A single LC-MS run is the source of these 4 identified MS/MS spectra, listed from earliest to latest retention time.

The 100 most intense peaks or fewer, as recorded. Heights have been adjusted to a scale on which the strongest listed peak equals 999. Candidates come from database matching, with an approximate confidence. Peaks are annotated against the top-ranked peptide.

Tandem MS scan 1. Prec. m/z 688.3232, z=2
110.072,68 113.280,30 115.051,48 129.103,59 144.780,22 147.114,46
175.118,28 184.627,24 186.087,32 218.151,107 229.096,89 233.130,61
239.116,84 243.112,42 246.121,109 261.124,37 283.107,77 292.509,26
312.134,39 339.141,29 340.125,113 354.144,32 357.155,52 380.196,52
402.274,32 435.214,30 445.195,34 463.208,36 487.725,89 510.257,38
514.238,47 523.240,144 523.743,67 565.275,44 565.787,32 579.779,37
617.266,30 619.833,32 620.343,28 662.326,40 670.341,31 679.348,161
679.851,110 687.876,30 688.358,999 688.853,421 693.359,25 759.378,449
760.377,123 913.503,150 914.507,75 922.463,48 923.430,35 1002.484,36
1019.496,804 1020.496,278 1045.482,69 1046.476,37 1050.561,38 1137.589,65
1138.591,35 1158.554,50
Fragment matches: 1019.496 y9, 759.378 y7, 1020.496 y9 M+1, 760.377 y7 M+1, 340.125 b5-NH3, 229.096 b4, 233.130 int PY-CO, 357.155 b5, 380.196 y7++, 115.051 b2, 565.275 y10-H2O++, 243.112 int GGQ, 662.326 y6, 510.257 y9++, 261.124 int PY, 1002.484 y9-NH3, 186.087 int GQ, 617.266 b7, 339.141 b5-H2O, 175.118 y1
Proposed peptide: GGGGQPYPNNTASR
Estimated probability: 0.85
Other contenders: another sequence or form, 0.15
Calculated monoisotopic mass: 1374.6276 Da; Protein match: NAD(P)-dependent iron-only hydrogenase catalytic subunit (SAMN02745219_02958, A0A1M6KRP4); Cleavage: one end was not made by the enzyme; Order taken from the database: P6-Y7, N9-S13

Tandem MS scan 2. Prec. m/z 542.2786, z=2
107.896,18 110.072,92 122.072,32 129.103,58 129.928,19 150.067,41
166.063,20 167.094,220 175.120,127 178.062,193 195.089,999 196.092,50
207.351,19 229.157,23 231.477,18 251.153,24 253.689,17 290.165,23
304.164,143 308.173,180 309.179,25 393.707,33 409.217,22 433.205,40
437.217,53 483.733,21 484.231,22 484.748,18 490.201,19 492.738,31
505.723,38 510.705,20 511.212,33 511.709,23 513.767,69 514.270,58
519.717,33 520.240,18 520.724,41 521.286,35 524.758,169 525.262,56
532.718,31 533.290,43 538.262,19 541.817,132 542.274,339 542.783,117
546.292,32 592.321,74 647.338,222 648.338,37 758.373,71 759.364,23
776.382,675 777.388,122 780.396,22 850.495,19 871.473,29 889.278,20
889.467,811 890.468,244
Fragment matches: 195.089 b2, 889.467 y7, 776.382 y6, 890.468 y7 M+1, 647.338 y5, 167.094 a2, 308.173 b3, 304.164 y2, 175.120 y1, 777.388 y6 M+1, 110.072 imm(H), 758.373 y6-H2O, 513.767 y8++, 514.270 y8++ M+1, 437.217 b4, 196.092 b2 M+1, 433.205 y3, 648.338 y5 M+1, 546.292 y4, 309.179 b3 M+1, 251.153 int HI, 759.364 y6-NH3, 290.165 b3-H2O, 780.396 b7, 538.262 b5
Proposed peptide: GHIETIEER
Estimated probability: 0.98
Other contenders: nothing close
Calculated monoisotopic mass: 1082.5356 Da; Order taken from the database: none

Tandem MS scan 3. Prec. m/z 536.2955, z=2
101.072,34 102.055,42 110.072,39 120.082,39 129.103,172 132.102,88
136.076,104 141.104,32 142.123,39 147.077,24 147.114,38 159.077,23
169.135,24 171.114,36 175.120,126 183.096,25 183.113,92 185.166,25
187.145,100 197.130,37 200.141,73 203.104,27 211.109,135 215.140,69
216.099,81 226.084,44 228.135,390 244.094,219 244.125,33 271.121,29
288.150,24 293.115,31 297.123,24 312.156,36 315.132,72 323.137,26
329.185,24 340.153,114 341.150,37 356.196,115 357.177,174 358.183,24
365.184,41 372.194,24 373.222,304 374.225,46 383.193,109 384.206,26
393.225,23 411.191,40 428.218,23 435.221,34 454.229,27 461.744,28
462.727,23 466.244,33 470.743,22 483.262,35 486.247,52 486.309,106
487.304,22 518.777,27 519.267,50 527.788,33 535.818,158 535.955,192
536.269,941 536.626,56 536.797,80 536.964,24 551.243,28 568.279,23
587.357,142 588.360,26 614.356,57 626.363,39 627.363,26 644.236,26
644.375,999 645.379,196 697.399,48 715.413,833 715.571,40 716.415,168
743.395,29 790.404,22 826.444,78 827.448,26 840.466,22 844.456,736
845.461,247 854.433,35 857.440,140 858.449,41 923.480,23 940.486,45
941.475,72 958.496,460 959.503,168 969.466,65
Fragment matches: 644.375 y6, 715.413 y7, 844.456 y8, 958.496 y9, 228.135 b2, 373.222 y3, 845.461 y8 M+1, 244.094 int NE, 645.379 y6 M+1, 357.177 b3, 959.503 y9 M+1, 716.415 y7 M+1, 587.357 y5, 211.109 b2-NH3, 175.120 y1, 356.196 y3-NH3, 340.153 b3-NH3, 486.309 y4, 187.145 int TL-CO, 216.099 int NE-CO, 826.444 y8-H2O, 200.141 a2, 315.132 int NEA, 941.475 y9-NH3, 215.140 int TL, 697.399 y7-H2O, 374.225 y3 M+1, 940.486 y9-H2O, 226.084 int NE-H2O, 102.055 imm(E), 411.191 b4-NH3, 626.363 y6-H2O, 197.130 int TL-H2O, 527.788 precursor-NH3++, 588.360 y5 M+1, 627.363 y6-H2O M+1, 827.448 y8-H2O M+1, 358.183 b3 M+1, 329.185 a3, 297.123 int NEA-H2O, 428.218 b4, 568.279 b6-H2O, 159.077 int GT, 470.743 y9-H2O++
Proposed peptide: INEAGTLPTR
Estimated probability: 0.99
Other contenders: nothing close
Calculated monoisotopic mass: 1070.5720 Da; Protein match: Aldehyde ferredoxin oxidoreductase (GFC01_00320, A0A6N7IN37); Cleavage: one end was not made by the enzyme; Order taken from the database: P8-T9

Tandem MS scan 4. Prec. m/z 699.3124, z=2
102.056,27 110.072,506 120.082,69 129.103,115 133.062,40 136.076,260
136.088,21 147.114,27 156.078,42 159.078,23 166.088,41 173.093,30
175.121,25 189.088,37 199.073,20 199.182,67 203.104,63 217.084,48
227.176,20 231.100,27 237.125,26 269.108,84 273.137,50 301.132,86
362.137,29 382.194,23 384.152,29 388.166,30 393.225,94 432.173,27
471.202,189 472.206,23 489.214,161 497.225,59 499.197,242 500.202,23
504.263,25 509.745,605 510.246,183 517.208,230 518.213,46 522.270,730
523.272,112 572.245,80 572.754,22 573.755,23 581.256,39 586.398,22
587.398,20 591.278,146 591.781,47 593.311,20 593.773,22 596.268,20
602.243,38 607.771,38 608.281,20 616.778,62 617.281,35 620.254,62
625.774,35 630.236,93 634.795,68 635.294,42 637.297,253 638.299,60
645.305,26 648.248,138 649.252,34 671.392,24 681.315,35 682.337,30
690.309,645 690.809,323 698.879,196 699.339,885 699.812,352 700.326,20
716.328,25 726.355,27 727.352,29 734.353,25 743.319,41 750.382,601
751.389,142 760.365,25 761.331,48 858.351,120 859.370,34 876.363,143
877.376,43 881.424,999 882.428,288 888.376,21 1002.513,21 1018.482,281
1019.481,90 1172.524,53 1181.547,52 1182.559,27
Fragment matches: 881.424 y7, 522.270 y4, 690.309 precursor-H2O++, 509.745 y8++, 750.382 y6, 110.072 imm(H), 690.809 precursor-H2O++ M+1, 882.428 y7 M+1, 1018.482 y8, 136.076 imm(Y), 637.297 y5, 499.197 b4-H2O, 517.208 b4, 510.246 y8++ M+1, 489.214 a4, 591.278 y9++, 876.363 b7, 751.389 y6 M+1, 648.248 b5, 858.351 b7-H2O, 523.272 y4 M+1, 393.225 y3, 630.236 b5-H2O, 1019.481 y8 M+1, 301.132 int YH, 269.108 int HM, 572.245 b9-H2O++, 120.082 imm(F), 634.795 y10++, 620.254 a5, 616.778 b10++, 638.299 y5 M+1, 1181.547 y9, 273.137 int YH-CO, 217.084 b2, 761.331 b6, 591.781 y9++ M+1, 518.213 b4 M+1, 635.294 y10++ M+1, 166.088 y1, 743.319 b6-H2O, 581.256 b9++, 607.771 b10-H2O++, 189.088 a2, 617.281 b10++ M+1, 649.252 b5 M+1, 388.166 int SYH, 362.137 b3-H2O, 432.173 int YHM, 1182.559 y9 M+1, 102.056 a1, 237.125 y2, 504.263 y4-H2O, 382.194 int HMI, 500.202 b4-H2O M+1, 199.073 b2-H2O
Proposed peptide: ESYHMIDERAF
Estimated probability: 0.99
Other contenders: nothing close
Calculated monoisotopic mass: 1396.6082 Da; Protein match: D-3-phosphoglycerate dehydrogenase (SAMN02745219_03140, A0A1M6LFM6); Cleavage: one end was not made by the enzyme; Order taken from the database: none

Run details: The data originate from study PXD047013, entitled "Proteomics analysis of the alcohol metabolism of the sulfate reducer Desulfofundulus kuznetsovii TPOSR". The origin of the sample is Desulfofundulus sp. TPOSR. Conditions of this sample: strain: TPOSR (DSM 110707); genome: GCF_011393055.1; material: cells; time: mid-exponential phase. The protein sample was treated with trypsin for digestion. Mass spectrometer: Orbitrap Exploris 480. Fragmentation method: HCD.